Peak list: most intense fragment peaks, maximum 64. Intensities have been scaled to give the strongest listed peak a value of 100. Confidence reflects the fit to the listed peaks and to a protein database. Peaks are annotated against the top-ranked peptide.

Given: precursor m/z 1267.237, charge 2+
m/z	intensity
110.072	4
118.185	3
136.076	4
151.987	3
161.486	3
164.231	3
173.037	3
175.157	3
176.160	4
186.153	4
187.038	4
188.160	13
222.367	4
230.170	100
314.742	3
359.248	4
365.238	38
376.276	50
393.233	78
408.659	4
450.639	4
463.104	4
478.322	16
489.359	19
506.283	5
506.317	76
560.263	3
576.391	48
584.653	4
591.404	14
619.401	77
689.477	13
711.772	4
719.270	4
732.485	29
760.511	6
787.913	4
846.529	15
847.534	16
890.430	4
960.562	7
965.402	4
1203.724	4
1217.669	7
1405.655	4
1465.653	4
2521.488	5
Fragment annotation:
  136.076 Imm-Y
  230.170 intact tag
  359.248 y1-17
  365.238 a1
  376.276 y1
  393.233 b1
  478.322 a2
  489.359 y2
  506.317 b2
  576.391 y3
  591.404 a3
  619.401 b3
  689.477 y4
  732.485 b4
  760.511 y5
  846.529 b5
  847.534 b5 iso1
  960.562 b6
  1203.724 y9
  1217.669 b8
Candidate peptides:
* (+229.16)-YLLLNNQELNELSAISLK(+229.16) - very strong
Chemical formula: C109[13C]8H195N25[15N]2O34
Monoisotopic mass: 2532.4569 Da
Share of listed intensity explained: 85%
From protein: Short transient receptor potential channel 4-associated protein (Trpc4ap, Q9JLV2)

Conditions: Origin (species): Mus musculus. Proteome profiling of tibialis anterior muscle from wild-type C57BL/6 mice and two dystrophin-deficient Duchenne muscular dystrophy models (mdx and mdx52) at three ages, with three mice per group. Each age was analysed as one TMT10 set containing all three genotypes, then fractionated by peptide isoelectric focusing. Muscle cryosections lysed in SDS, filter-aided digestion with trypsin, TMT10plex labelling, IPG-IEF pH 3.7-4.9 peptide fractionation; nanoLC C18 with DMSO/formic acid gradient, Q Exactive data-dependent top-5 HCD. The proteins were cleaved with trypsin. Mass spectrometer Q Exactive, fragmentation HCD.